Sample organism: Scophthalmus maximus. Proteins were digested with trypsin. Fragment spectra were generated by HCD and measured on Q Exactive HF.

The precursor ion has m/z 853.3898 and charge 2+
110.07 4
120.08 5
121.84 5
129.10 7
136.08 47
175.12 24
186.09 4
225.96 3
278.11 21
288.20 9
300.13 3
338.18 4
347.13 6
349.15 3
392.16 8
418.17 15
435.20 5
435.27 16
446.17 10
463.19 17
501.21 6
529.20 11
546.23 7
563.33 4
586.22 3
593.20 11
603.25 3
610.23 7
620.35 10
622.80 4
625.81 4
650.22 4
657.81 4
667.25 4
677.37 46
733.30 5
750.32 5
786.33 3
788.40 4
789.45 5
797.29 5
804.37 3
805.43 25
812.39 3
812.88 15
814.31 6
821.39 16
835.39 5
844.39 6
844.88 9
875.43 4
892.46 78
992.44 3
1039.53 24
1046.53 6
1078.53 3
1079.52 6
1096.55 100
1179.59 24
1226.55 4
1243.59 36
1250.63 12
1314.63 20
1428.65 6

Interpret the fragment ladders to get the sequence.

Taking the precursor at m/z 853.3898 with its charge of 2+, we get a neutral mass of 1704.765 Da.

Here is the y series, read from the C-terminus and starting from water plus a proton (19.018):
y1 175.12: +156.10 = R
y2 288.20: +113.08 = L/I
y3 435.27: +147.07 = F
y4 563.33: +128.06 = Q
y5 620.35: +57.02 = G
y6 677.37: +57.02 = G
y7 805.43: +128.06 = Q
y8 892.46: +87.03 = S
y9 1039.53: +147.07 = F
y10 1096.55: +57.02 = G
y11 1243.59: +147.04 = M(+15.99)
y12 1314.63: +71.04 = A
y13 1428.65: +114.02 = N
Delta (MH+ - last y): 277.12 = a gap that fits N + Y (order open)

Reading from the N-terminal end, the b series starts at a proton (1.007):
b 278.11: +277.10 = a gap that fits N + Y (order open)
b 392.16: +114.05 = N
b 463.19: +71.03 = A
b 610.23: +147.04 = M(+15.99)
b 667.25: +57.02 = G
b 814.31: +147.06 = F

From these steps alone: (277.10 Da)NAM(+15.99)GFSQGGQFLR. Mass does not tell L from I, so L stands for either.

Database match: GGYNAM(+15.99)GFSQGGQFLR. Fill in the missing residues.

- GGY: calculated 277.106, observed 277.10
Calculated mass 1704.768 Da; observed 1704.765 Da.

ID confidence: very high, 99%
Fragment ions: immonium F = 120.08, immonium Y = 136.08, y1 = 175.12, NA internal = 186.09, b3 = 278.11, y2 = 288.20, YNA internal = 349.15, b4 = 392.16, a5 = 435.20, y3 = 435.27, b5-NH3 = 446.17, b5 = 463.19, b6-CH4SO = 546.23, y4 = 563.33, b6-NH3 = 593.20, b7-CH4SO = 603.25, b6 = 610.23, y5 = 620.35, b7-NH3 = 650.22, y12²⁺ = 657.81, b7 = 667.25, y6 = 677.37, b8-NH3 = 797.29, y7 = 805.43, b8 = 814.31, precursor-CH4SO²⁺ = 821.39, precursor-H2O²⁺ = 844.39, precursor-NH3²⁺ = 844.88, y8-NH3 = 875.43, y8 = 892.46, y9 = 1039.53, y10-NH3 = 1079.52, y10 = 1096.55, y11-CH4SO = 1179.59, y11-NH3 = 1226.55, y11 = 1243.59, y12-CH4SO = 1250.63, y12 = 1314.63, y13 = 1428.65